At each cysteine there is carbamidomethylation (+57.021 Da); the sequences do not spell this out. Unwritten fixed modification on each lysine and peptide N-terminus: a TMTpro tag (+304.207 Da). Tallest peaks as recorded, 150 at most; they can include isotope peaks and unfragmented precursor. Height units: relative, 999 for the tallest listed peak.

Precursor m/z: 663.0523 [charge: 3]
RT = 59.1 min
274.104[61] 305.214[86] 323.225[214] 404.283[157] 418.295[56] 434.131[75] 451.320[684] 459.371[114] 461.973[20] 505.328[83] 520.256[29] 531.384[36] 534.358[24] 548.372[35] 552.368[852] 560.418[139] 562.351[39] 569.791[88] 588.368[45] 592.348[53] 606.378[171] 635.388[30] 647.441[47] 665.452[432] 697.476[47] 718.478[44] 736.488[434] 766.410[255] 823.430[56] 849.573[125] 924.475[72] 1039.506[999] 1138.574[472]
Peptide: VTTCGTDVIALTK, 99%
Mods: only the fixed ones
Formula: C74[13C]14H153N17[15N]4O27S
Precursor mass error: +1.7 ppm
Bond coverage: 12 of 12
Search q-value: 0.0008
Protein's organism: Homo sapiens
What each peak is: y1 = 451.320; y2 = 552.368; y3 = 665.452; y4 = 736.488; y5 = 849.573; b1 = 404.283; b2 = 505.328; b3 = 606.378; b4 = 766.410; b5 = 823.430; b6 = 924.475; b7 = 1039.506; b8 = 1138.574; y2-H2O = 534.358; y3-H2O = 647.441; y4-H2O = 718.478; b3-H2O = 588.368; int GTD = 274.104; int CGTD = 434.131; tag ion = 305.214

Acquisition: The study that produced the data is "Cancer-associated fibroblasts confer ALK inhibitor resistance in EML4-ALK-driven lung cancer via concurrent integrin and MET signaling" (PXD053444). The biological material was derived from Homo sapiens. Urea lysis, reduction/alkylation, Lys-C digestion, TMTpro 16-plex labelling, pooling, high-pH reversed-phase fractionation into 24 concatenated fractions; nanoLC C18 120-min gradient, Q Exactive HF-X, top-20 DDA. The sample: run type: fraction series; extract: whole proteome (no phospho-enrichment); tmt channels: vehicle (DMSO) or ALK inhibitor (AL1), monoculture or coculture with fibroblasts, 4 replicates each; fraction: 18.